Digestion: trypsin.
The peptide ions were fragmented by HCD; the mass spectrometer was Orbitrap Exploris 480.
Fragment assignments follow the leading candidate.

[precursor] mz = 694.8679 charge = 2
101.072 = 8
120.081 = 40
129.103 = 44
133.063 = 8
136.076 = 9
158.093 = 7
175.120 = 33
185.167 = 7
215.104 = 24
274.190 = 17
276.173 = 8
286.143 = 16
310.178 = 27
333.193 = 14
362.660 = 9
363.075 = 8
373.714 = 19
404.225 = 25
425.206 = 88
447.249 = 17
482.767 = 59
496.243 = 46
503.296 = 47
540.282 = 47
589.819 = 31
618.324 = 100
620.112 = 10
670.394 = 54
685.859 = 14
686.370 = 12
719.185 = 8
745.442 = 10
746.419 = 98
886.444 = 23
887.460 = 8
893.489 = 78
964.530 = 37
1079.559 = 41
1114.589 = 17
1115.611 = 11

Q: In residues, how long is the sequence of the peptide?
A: It contains 13 residues.

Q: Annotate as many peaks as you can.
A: {"y1+": 175.120, "y3+": 333.193, "y4+": 404.225, "y5+": 503.296, "y6+": 618.324, "y7+": 746.419, "y7++": 373.714, "y8+": 893.489, "y8++": 447.249, "y9+": 964.530, "y9++": 482.767, "y10+": 1079.559, "y10++": 540.282, "y11++": 589.819, "b3+": 310.178, "b4+": 425.206, "b5+": 496.243, "b8+": 886.444, "y1-NH3+": 158.093, "precursor-H2O++": 685.859, "int(VD)": 215.104, "int(FK)": 276.173, "int(VDA)": 286.143, "immonium Q": 101.072, "immonium F": 120.081}

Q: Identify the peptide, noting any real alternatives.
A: [Gln->pyro-Glu]-QVVDAFKDVASAR [firm, 99%]

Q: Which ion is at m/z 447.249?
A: m/z 447.249 is y8++: the last 8 residues (FKDVASAR), charge 2+.

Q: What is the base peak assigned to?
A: The ion observed at m/z 618.324 is y6+. It represents the last 6 residues (DVASAR), charge 1+.